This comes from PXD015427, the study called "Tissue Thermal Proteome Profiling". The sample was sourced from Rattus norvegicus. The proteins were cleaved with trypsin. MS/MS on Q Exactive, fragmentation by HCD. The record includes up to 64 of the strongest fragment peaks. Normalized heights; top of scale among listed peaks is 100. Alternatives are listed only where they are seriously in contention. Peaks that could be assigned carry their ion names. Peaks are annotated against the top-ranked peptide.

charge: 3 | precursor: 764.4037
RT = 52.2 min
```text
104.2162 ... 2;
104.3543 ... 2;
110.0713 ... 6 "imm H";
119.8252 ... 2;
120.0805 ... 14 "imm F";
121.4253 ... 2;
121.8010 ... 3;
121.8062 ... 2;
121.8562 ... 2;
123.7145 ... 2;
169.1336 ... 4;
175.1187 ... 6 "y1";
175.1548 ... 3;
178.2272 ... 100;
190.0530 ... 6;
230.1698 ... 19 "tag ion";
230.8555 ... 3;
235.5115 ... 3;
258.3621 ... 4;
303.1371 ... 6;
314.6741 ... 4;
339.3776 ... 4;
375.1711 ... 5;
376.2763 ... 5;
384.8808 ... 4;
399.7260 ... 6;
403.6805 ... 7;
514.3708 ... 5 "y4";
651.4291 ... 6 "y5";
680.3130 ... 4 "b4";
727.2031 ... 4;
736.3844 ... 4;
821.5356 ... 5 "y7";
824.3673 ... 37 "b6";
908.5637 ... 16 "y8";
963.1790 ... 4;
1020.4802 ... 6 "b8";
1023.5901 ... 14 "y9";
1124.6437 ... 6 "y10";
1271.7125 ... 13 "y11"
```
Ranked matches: {"(tmt)-TGEM(diox)SGPVFTDSGIHIILR": "85%", "something else": "15%"}
Modified residues: a TMT 6/10/11-plex tag on the N-terminus and dioxidation on M4; Molecular formula: C97[13C]4H164N25[15N]O32S; Monoisotopic mass: 2290.1830 Da; Error: +2.7 ppm; Source protein: Peptidyl-prolyl cis-trans isomerase (Pin1, B0BNL2); Position in protein: 145-163; Organism: Rattus norvegicus